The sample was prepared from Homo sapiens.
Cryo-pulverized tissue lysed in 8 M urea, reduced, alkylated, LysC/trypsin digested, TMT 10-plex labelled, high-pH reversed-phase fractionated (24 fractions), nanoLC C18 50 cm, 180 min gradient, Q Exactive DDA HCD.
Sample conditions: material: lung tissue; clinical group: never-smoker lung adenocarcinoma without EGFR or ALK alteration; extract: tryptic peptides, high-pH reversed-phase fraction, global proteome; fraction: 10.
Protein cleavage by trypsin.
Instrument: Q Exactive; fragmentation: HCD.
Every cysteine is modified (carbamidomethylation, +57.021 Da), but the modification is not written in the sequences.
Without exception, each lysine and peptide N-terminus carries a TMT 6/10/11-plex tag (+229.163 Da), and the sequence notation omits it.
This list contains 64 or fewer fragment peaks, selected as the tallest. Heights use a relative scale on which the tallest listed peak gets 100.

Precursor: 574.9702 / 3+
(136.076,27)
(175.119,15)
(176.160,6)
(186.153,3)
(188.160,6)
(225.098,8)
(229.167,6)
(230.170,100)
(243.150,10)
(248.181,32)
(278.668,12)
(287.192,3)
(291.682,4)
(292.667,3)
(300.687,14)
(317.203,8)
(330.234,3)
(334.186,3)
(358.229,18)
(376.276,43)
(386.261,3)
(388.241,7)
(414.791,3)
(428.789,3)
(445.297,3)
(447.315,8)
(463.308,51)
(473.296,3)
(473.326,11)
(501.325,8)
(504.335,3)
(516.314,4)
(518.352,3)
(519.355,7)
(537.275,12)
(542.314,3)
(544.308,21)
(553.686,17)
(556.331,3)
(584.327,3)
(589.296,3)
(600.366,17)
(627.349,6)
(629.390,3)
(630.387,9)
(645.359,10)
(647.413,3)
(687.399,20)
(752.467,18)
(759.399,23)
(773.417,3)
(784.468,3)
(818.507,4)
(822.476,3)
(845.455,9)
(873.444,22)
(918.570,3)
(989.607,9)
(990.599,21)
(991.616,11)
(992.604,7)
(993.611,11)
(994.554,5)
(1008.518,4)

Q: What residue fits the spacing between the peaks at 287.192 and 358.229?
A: The residue mass of alanine (A) is 71.037, which matches the gap of 71.037.

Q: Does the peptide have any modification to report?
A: None to report.

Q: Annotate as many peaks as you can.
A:
y1 +K: 376.276
y2 +S: 463.308
y3 +H: 600.366
y3²⁺: 300.687
y4 +S: 687.399
b1 +G: 287.192
b2 +A: 358.229
b3 +W: 544.308
b4 +T: 645.359
b5 +N: 759.399
b6 +N: 873.444
y2-H2O: 445.297
y3-H2O²⁺: 291.682
b4-H2O: 627.349
a2: 330.234
a3: 516.314
Y immonium: 136.076
tag ion: 230.170

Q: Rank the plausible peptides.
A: GAWTNNYSHSK - 99%